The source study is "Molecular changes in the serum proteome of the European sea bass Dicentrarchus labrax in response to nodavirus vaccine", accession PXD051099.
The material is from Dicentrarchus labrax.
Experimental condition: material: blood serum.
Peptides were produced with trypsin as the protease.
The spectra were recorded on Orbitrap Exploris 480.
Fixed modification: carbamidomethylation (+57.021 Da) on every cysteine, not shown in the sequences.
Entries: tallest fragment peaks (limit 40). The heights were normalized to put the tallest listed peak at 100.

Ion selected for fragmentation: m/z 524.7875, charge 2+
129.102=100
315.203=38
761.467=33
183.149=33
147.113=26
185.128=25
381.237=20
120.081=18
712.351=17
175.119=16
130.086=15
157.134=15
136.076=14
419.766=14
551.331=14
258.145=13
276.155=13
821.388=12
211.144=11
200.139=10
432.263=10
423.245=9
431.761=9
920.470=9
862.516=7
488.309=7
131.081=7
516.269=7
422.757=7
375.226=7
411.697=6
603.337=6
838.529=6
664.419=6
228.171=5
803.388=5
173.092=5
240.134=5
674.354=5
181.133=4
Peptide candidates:
  KVW[Dioxidation]DIVEK (prob. 90%)
Mods: dioxidation on W3
Formula: C48H77N11O15
Calculated monoisotopic mass: 1047.5601 Da
Mass error: +0.4 ppm
Share of listed intensity explained: 39%
Backbone bonds with an ion: 7 of 7
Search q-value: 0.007
Protein's organism: Dicentrarchus labrax
Neutral mass: 1047.560 Da
Residues whose order the peaks leave open: none
Peaks accounted for: {"y1-H2O": 129.102, "y1-NH3": 130.086, "y1": 147.113, "b2-NH3": 211.144, "b2": 228.171, "y2-H2O": 258.145, "y2": 276.155, "y3": 375.226, "y4": 488.309, "p-NH3^2+": 516.269, "y5": 603.337, "b5": 674.354, "y6-H2O": 803.388, "y7": 920.470}